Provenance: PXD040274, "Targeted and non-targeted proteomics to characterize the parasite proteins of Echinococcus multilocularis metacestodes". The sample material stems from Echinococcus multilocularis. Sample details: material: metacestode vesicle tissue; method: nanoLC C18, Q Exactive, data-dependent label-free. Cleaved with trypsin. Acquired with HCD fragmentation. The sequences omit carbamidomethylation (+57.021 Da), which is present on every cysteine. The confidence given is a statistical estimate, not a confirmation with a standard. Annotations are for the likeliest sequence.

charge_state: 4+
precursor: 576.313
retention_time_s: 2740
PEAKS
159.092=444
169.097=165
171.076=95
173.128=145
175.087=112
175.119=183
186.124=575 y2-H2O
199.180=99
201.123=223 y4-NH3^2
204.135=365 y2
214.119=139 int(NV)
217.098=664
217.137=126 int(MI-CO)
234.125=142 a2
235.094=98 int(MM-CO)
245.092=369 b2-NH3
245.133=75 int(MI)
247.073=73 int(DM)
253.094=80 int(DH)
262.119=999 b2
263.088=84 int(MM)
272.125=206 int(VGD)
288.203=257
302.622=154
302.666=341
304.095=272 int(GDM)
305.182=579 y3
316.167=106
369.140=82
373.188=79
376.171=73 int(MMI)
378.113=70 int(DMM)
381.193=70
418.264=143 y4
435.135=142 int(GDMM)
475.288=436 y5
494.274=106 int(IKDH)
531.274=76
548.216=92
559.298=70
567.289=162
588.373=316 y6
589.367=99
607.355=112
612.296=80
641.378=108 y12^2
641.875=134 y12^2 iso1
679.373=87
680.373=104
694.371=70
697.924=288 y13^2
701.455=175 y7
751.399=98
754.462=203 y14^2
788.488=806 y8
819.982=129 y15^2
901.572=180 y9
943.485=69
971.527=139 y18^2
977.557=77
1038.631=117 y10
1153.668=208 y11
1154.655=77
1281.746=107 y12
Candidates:
- FNVGDMMIIKDHISLLGLTGK | almost certain
PTMs: none
Elemental formula: C103H172N26O29S2
Monoisotopic mass: 2301.2225 Da
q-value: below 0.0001
Protein match: Purine nucleoside phosphorylase (A0A068Y2F6)
Position in protein: 121-141
Residues whose order the peaks leave open: F1-N2, G4-M6, G20-K21